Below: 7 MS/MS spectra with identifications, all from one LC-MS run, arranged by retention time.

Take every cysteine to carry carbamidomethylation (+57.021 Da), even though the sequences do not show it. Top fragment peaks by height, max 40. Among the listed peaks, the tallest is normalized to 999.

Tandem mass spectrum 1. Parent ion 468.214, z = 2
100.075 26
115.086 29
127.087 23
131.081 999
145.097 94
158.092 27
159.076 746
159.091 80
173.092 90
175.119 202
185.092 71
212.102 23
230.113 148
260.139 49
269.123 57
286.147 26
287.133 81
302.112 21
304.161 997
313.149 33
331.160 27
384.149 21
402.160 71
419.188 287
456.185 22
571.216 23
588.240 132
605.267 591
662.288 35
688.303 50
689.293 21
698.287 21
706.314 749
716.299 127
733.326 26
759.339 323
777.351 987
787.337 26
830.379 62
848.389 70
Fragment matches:
175.12,y1 +R
304.16,y2 +E
419.19,y3 +D
605.27,y4 +W
706.31,y5 +T
777.35,y6 +A
848.39,y7 +A
159.08,b2 +SA
230.11,b3 +A
331.16,b4 +T
158.09,y1-17
286.15,y2-18
287.13,y2-17
402.16,y3-17
588.24,y4-17
688.30,y5-18
689.29,y5-17
759.34,y6-18
830.38,y7-18
212.10,b3-18
313.15,b4-18
131.08,a2
145.10,internal AT-28
173.09,internal AT
302.11,internal WD
159.09,immonium W
Best candidate: SAATWDER
Probability: 0.99
Formula: C39H58N12O15; Share of listed intensity explained: 93%; Backbone bonds with an ion: 7 of 7; Residues the ladder does not order: none

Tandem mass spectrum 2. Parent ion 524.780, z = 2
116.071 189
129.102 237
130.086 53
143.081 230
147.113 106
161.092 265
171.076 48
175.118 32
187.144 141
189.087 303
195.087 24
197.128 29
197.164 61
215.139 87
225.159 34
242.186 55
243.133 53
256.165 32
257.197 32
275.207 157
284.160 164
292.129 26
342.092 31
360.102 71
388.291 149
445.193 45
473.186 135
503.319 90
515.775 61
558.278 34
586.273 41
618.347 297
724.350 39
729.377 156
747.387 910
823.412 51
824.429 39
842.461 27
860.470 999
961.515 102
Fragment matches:
147.11,y1 +K
275.21,y2 +K
388.29,y3 +L
503.32,y4 +D
618.35,y5 +D
747.39,y6 +E
860.47,y7 +I
961.52,y8 +T
189.09,b2 +ST
129.10,y1-18
130.09,y1-17
257.20,y2-18
729.38,y6-18
842.46,y7-18
171.08,b2-18
284.16,b3-18
161.09,a2
515.78,precursor-18(2+)
187.14,internal TI-28
197.13,internal TI-18
215.14,internal TI
242.19,internal LK
243.13,internal IE
342.09,internal EDD-18
360.10,internal EDD
473.19,internal IEDD
Best candidate: STIEDDLKK
Probability: 0.99
Formula: C44H77N11O18; Share of listed intensity explained: 84%; Backbone bonds with an ion: 8 of 8; Residues the ladder does not order: none

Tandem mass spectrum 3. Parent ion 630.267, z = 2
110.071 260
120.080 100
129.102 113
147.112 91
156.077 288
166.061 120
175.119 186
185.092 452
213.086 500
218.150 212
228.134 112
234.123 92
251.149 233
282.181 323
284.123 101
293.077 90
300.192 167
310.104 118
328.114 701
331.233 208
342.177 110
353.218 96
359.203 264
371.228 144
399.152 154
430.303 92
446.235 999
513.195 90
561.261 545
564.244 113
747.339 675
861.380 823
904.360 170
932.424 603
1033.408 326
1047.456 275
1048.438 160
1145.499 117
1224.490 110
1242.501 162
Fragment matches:
175.12,y1 +R
359.20,y3 +PS
446.24,y4 +S
561.26,y5 +D
747.34,y6 +W
861.38,y7 +N
932.42,y8 +A
1047.46,y9 +D
213.09,b2 +DP
328.11,b3 +D
399.15,b4 +A
513.20,b5 +N
342.18,y3-17
564.24,y10-17(2+)
310.10,b3-18
185.09,a2
284.12,internal PDA
Best candidate: DPDANWDSPSR
Probability: 0.99
Formula: C52H74N16O21; Share of listed intensity explained: 64%; Backbone bonds with an ion: 8 of 10; Residues the ladder does not order: D1-P2, P9-S10

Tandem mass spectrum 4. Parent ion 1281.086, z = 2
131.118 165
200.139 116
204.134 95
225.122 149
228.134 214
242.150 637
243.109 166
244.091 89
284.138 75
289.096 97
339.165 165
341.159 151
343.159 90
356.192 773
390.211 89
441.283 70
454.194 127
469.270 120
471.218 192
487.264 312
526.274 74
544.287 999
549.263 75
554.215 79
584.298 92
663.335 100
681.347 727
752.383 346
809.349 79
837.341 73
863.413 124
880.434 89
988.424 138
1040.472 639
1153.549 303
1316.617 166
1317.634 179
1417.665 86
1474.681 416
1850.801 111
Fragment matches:
204.13,y2 +GK
390.21,y3 +W
487.26,y4 +P
544.29,y5 +G
681.35,y6 +H
752.38,y7 +A
880.43,y8 +Q
1040.47,y9 +C
1153.55,y10 +I
1316.62,y11 +Y
1417.67,y12 +T
1474.68,y13 +G
242.15,b2 +IQ
356.19,b3 +N
469.27,b4 +L
584.30,b5 +D
863.41,y8-17
225.12,b2-17
339.17,b3-17
441.28,a4
200.14,internal NL-28
228.13,internal NL
243.11,internal QN
244.09,internal DQ
284.14,internal PW
289.10,internal CQ
341.16,internal GPW
343.16,internal NLD
471.22,internal QNLD
Best candidate: IQNLDQSCQGTYICQAHGPWGK
Probability: 0.99
Formula: C109H165N33O35S2; Share of listed intensity explained: 86%; Backbone bonds with an ion: 16 of 21; Residues the ladder does not order: I1-Q2, Q6-Q9, G21-K22

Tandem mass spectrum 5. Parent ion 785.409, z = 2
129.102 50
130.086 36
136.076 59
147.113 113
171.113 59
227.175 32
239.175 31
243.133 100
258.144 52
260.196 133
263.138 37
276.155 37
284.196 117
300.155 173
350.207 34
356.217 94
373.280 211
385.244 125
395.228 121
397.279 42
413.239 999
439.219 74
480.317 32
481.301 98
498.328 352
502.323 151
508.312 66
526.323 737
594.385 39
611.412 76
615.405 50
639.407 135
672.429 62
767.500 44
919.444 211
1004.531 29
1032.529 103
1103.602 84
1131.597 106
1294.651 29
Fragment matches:
147.11,y1 +K
276.16,y2 +E
439.22,y3 +Y
919.44,b7
1032.53,b8 +I
1131.60,b9 +V
1294.65,b10 +Y
129.10,y1-18
130.09,y1-17
258.14,y2-18
1004.53,a8
1103.60,a9
136.08,immonium Y
Best candidate: RFQIMNEIVYEK
Probability: 0.90
Formula: C71H112N18O20S; Share of listed intensity explained: 19%; Backbone bonds with an ion: 5 of 11; Residues the ladder does not order: R1-E7

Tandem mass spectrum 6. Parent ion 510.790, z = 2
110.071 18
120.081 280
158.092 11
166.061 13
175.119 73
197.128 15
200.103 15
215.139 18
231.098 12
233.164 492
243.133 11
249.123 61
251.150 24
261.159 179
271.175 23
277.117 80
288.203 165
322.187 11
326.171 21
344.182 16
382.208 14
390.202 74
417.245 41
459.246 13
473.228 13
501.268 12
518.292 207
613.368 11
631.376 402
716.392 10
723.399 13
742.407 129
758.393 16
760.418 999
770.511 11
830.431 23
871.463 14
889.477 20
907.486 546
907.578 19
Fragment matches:
175.12,y1 +R
288.20,y2 +L
417.25,y3 +E
518.29,y4 +T
631.38,y5 +L
760.42,y6 +E
907.49,y7 +F
261.16,b2 +IF
390.20,b3 +E
158.09,y1-17
271.18,y2-17
501.27,y4-17
613.37,y5-18
742.41,y6-18
889.48,y7-18
233.16,a2
197.13,internal LT-18
215.14,internal LT
231.10,internal TE
243.13,internal EL
249.12,internal FE-28
277.12,internal FE
326.17,internal ELT-18
344.18,internal ELT
120.08,immonium F
Best candidate: IFELTELR
Probability: 0.99
Formula: C47H77N11O14; Share of listed intensity explained: 95%; Backbone bonds with an ion: 7 of 7; Residues the ladder does not order: none

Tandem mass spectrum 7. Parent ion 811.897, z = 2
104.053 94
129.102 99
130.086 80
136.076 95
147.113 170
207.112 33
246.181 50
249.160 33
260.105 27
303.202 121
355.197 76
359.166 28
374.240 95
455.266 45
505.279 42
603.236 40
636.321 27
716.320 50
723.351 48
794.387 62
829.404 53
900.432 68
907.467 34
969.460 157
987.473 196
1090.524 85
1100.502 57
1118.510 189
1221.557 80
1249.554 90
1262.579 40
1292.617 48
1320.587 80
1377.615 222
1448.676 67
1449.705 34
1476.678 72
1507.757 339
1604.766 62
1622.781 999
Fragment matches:
147.11,y1 +K
246.18,y2 +V
303.20,y3 +G
374.24,y4 +A
505.28,y5 +M
636.32,y6 +M
723.35,y7 +S
794.39,y8 +A
907.47,y9 +L
1507.76,y14
359.17,b3 +DSR
603.24,b5 +DE
716.32,b6 +L
829.40,b7 +L
900.43,b8 +A
987.47,b9 +S
1118.51,b10 +M
1249.55,b11 +M
1320.59,b12 +A
1377.62,b13 +G
1476.68,b14 +V
129.10,y1-18
130.09,y1-17
969.46,b9-18
1100.50,b10-18
1090.52,a10
1221.56,a11
1448.68,a14
1622.78,precursor
260.11,internal MAG
104.05,immonium M
Best candidate: DSRDELLASMMAGVK
Probability: 0.99
Formula: C66H115N19O24S2; Share of listed intensity explained: 89%; Backbone bonds with an ion: 12 of 14; Residues the ladder does not order: S2-R3, D4-E5

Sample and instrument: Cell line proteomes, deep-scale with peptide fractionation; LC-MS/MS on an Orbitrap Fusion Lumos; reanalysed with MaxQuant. Proteins were digested with trypsin. Spectrometer: Orbitrap Fusion Lumos.